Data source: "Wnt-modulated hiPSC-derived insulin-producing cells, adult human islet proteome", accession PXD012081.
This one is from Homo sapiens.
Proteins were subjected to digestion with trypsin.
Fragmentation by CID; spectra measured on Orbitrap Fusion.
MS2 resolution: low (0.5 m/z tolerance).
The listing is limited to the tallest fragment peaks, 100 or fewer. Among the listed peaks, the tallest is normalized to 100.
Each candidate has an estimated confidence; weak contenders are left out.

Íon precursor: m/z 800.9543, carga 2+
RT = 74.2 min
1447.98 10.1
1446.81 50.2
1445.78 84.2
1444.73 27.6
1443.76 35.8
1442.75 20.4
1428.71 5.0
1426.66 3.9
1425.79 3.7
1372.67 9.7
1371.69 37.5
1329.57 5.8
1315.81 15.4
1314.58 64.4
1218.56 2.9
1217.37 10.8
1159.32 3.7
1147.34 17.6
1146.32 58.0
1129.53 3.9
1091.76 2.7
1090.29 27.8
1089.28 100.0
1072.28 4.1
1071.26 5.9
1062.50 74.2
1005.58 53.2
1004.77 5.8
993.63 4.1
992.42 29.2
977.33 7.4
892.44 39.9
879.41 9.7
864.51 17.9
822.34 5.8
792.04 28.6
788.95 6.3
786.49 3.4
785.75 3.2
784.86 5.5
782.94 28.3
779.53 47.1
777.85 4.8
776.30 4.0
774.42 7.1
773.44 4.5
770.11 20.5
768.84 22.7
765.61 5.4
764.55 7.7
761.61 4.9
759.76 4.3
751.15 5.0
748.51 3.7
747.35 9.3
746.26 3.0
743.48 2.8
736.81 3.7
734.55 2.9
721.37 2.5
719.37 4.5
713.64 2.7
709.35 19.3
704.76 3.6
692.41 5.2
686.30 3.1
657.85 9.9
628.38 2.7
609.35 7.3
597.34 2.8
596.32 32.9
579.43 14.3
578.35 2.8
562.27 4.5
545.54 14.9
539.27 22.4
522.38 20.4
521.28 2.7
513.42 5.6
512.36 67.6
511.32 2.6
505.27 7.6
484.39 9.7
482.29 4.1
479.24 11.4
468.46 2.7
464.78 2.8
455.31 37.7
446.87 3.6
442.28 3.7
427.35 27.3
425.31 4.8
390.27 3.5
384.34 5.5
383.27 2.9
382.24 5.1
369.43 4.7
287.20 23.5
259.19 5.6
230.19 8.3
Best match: (+229.16)-GPAGPP(+15.99)GLLGPP(+15.99)GPR
Conf.: likely, 75%
Interpreted peaks: 1089.28 = y11 | 1062.50 = b10 | 512.36 = b4 | 1314.58 = y14 | 1146.32 = y12 | 1005.58 = b9 | 779.53 = b7 | 892.44 = b8 | 455.31 = b3 | 596.32 = y6 | 992.42 = y10 | 792.04 = precursor-H2O^2+ | 1090.29 = y11 iso1 | 427.35 = a3 | 287.20 = b1 | 539.27 = y5 | 522.38 = y5-NH3 | 709.35 = y7 | 864.51 = a8 | 1147.34 = y12 iso1 | 545.54 = y11^2+ | 1217.37 = y13 | 657.85 = y14^2+ | 484.39 = a4 | 879.41 = y9 | 609.35 = b5 | 1329.57 = b13 | 822.34 = y8 | 513.42 = b4 iso1 | 259.19 = a1 | 384.34 = b2 | 692.41 = y7-NH3 | 1129.53 = y12-NH3 | 1426.66 = b14 | 442.28 = y4 | 1218.56 = y13 iso1 | 578.35 = y6-H2O | 597.34 = y6 iso1 | 521.28 = y5-H2O